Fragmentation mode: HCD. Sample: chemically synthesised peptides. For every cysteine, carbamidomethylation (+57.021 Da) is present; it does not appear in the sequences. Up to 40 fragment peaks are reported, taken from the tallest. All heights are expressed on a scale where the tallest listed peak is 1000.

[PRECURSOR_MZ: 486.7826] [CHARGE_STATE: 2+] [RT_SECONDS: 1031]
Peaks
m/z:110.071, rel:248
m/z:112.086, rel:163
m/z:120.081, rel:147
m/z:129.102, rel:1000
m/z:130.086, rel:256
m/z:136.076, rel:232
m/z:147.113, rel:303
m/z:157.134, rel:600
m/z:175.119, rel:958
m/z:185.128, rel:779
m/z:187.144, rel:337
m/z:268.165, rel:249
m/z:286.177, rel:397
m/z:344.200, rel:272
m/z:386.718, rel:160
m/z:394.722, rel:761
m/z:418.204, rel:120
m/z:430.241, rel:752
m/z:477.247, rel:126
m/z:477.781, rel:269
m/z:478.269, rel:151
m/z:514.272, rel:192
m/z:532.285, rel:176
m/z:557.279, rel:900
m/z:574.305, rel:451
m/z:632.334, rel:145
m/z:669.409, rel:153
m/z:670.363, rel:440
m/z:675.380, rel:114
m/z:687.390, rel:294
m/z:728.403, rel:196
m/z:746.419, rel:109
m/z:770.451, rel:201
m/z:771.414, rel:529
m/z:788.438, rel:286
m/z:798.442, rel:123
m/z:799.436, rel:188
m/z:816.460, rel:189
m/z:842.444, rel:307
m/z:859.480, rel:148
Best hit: LATLGGRER
Assignment confidence: high
Alternatives: none found
PTMs: none | Formula: C40H73N15O13 | Calculated monoisotopic mass: 971.5512 Da | Precursor mass error: -0.6 ppm
Explained peaks: 112.086 = R-NH3 immonium | 157.134 = a2 | 175.119 = y1 | 185.128 = b2 | 268.165 = b3-H2O | 286.177 = b3 | 344.200 = y6++ | 394.722 = y7++ | 430.241 = y8++ | 477.781 = precursor-H2O++ | 478.269 = precursor-NH3++ | 557.279 = y5-NH3 | 574.305 = y5 | 669.409 = b7 | 670.363 = y6-NH3 | 687.390 = y6 | 770.451 = a8 | 771.414 = y7-NH3 | 788.438 = y7 | 798.442 = b8 | 842.444 = y8-NH3 | 859.480 = y8